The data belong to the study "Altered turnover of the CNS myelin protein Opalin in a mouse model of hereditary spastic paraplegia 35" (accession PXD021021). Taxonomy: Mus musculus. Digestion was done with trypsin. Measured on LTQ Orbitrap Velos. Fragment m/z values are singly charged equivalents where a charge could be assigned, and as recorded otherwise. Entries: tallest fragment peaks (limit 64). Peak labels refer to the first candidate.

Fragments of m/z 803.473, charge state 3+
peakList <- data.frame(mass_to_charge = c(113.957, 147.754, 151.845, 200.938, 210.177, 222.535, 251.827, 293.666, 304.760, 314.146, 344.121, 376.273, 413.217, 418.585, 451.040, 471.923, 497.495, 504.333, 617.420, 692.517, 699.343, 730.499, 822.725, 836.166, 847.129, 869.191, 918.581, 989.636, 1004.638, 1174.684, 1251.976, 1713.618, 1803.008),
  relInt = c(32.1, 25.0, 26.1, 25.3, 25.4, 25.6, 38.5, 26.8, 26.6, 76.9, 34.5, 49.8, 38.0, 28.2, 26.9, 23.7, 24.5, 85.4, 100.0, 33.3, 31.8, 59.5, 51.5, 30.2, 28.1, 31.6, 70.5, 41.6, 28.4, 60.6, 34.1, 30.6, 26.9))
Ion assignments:
ion	m/z
b3	314.146
y1	376.273
b4	413.217
y2	504.333
y3	617.420
b7	699.343
y4	730.499
y6	918.581
y7	989.636
y10	1174.684
Leading candidate: NAQVAQSPVLLLGGAASTLLQK[TMT6plex], 0.90
Modified residues: a TMT 6/10/11-plex tag on K22
Bonds covered: 10 of 21
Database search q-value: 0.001
Species: Mus musculus
Measured neutral mass: 2407.397 Da
Stretches of unproven order: N1-Q3, A5-S7, P8-L12, G13-A15, S17-T18